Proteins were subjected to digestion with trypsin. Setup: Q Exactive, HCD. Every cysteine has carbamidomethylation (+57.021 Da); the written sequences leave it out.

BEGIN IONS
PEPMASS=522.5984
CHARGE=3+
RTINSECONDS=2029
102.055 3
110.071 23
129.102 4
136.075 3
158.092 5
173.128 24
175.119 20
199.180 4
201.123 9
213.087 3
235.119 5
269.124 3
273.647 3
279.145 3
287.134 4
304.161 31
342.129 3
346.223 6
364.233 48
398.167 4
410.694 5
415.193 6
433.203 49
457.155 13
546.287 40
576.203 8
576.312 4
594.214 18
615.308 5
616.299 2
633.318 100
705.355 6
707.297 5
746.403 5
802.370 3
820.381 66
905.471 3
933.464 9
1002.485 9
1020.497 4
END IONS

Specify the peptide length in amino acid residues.
Residue count: 13.

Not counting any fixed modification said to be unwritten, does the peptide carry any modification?
None to report.

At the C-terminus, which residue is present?
That is arginine (R).

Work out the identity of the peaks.
175.119 (y_1 +R); 304.161 (y_2 +E); 433.203 (y_3 +E); 546.287 (y_4 +L); 273.647 (y_4(2+)); 633.318 (y_5 +S); 746.403 (y_6 +I); 364.233 (b_3 +LIH); 576.312 (b_5 +PD); 705.355 (b_6 +E); 820.381 (b_7 +D); 410.694 (b_7(2+)); 933.464 (b_8 +I); 1020.497 (b_9 +S); 158.092 (y_1-NH3); 287.134 (y_2-NH3); 415.193 (y_3-H2O); 615.308 (y_5-H2O); 346.223 (b_3-H2O); 802.370 (b_7-H2O); 1002.485 (b_9-H2O); 199.180 (a_2); 905.471 (a_8); 173.128 (int IS-CO); 201.123 (int IS); 213.087 (int PD); 235.119 (int HP); 342.129 (int PDE); 457.155 (int PDED); 102.055 (Imm-E); 110.071 (Imm-H)

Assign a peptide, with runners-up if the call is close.
LIHPDEDISLEER [very high, 99%]

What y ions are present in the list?
y1, y2, y3, y4, y5 and y6.